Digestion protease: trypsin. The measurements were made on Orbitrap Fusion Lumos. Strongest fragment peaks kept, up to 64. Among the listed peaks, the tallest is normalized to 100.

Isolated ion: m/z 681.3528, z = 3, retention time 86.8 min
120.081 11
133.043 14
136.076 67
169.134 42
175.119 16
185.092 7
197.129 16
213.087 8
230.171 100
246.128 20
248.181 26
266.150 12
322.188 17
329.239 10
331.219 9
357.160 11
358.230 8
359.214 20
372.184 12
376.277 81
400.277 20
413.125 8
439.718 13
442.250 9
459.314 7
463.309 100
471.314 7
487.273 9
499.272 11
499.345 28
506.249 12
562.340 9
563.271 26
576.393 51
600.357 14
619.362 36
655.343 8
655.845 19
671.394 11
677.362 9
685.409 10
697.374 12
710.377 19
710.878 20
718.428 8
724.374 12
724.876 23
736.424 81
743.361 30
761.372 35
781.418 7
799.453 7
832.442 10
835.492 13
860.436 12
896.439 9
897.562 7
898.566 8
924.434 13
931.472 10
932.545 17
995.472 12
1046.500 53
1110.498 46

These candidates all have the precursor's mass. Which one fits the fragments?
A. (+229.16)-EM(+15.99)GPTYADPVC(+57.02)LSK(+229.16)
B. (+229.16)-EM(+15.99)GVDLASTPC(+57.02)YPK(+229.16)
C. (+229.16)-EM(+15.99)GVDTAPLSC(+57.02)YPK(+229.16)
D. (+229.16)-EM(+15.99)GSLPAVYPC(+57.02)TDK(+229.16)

(A)
Matched fragment ions of the b and y series: 13 for A, 4 for B, 5 for C and 6 for D.

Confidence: 99%
Explained peaks: cleaved tag 230.171, y2 463.309, y4 736.424, y1 376.277, immonium Y 136.076, b8-CH4SO 1046.500, y3 576.393, b8 1110.498, internal PV-CO 169.134, b5 761.372, b5-H2O 743.361, b3 563.271, b1 359.214, y6 932.545, internal PV 197.129, immonium C(cam) 133.043, b6 924.434, y5 835.492, b2 506.249, b6-CH4SO 860.436, b7 995.472, b5-CH4SO 697.374, internal PVC(+57.02) 357.160, b3-CH4SO 499.272, b7-CH4SO 931.472, b2-CH4SO 442.250, a6 896.439, a1 331.219, internal DP 213.087, internal DP-CO 185.092